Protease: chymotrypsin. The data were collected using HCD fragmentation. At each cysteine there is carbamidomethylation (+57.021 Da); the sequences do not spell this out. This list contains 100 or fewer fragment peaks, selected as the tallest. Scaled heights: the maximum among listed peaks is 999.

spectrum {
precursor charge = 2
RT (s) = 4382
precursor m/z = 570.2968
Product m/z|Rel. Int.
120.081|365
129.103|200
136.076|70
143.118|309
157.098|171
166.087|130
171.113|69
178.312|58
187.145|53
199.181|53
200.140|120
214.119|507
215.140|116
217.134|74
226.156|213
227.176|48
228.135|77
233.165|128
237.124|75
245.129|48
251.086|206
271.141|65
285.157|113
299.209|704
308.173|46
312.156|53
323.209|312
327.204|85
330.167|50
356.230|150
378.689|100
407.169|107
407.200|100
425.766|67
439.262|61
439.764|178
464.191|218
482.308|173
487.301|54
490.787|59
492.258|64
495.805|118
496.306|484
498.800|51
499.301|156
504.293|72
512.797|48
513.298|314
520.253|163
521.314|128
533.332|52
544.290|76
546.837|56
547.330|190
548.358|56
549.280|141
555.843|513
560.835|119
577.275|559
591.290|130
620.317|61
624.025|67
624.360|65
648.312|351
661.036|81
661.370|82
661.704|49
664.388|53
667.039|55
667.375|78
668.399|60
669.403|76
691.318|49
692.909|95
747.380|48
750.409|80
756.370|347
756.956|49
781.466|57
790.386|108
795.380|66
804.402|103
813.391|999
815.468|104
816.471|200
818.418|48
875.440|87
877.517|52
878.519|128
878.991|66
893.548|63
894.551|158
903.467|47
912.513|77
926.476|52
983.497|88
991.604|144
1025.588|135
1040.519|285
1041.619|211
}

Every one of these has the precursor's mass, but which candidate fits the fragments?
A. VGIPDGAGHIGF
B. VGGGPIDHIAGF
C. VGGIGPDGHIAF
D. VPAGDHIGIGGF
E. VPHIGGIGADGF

C, i.e. VGGIGPDGHIAF. The b and y ions that match come to 6 for A, 10 for B, 16 for C, 4 for D and 3 for E.

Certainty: firm, 99%
Ions assigned: 120.081 (immonium F), 129.103 (a2), 157.098 (b2), 166.087 (y1), 214.119 (b3), 228.135 (internal GGI), 237.124 (y2), 285.157 (internal GGIG), 299.209 (a4), 308.173 (internal GHI), 327.204 (b4), 378.689 (y7(2+)), 407.169 (internal PDGH), 407.200 (y8(2+)), 492.258 (y10(2+)), 520.253 (internal PDGHI), 544.290 (y5), 591.290 (internal PDGHIA), 756.370 (y7), 790.386 (b9), 795.380 (y8-H2O), 813.391 (y8), 903.467 (b10), 926.476 (y9), 983.497 (y10), 1040.519 (y11)